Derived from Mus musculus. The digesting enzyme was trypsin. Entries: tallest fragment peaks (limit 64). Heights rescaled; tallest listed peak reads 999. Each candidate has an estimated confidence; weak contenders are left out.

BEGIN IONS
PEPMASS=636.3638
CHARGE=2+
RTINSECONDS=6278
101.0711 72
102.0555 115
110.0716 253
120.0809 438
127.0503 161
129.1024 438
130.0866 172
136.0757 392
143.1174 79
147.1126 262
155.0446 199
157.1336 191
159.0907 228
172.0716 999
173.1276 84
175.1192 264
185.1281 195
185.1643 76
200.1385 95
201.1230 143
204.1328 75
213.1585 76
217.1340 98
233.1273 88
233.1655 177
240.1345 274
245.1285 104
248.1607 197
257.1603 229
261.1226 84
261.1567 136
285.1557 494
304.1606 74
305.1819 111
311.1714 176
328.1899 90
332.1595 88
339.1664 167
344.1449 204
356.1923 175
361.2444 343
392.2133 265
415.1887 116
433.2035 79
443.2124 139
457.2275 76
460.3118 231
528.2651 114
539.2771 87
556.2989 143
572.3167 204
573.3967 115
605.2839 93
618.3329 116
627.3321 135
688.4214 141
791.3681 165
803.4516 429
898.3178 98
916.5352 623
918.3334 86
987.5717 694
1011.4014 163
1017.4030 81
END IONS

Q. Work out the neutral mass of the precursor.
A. By the relation M = (m/z − 1.00728) × 2, M is 1270.713 Da.

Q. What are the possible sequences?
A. GNIALDDIVLTK (99%)

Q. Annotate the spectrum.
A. [(147.1126, "y1"), (248.1607, "y2"), (361.2444, "y3"), (460.3118, "y4"), (573.3967, "y5"), (688.4214, "y6"), (803.4516, "y7"), (916.5352, "y8"), (987.5717, "y9"), (172.0716, "b2"), (285.1557, "b3"), (356.1923, "b4"), (129.1024, "y1-18"), (130.0866, "y1-17"), (155.0446, "b2-17"), (339.1664, "b4-17"), (257.1603, "a3"), (157.1336, "IA-28 internal"), (185.1281, "IA internal"), (185.1643, "IV-28 internal"), (213.1585, "IV internal"), (344.1449, "LDD internal"), (443.2124, "DDIV internal"), (457.2275, "LDDI internal")]

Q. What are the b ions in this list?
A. b2, b3 and b4.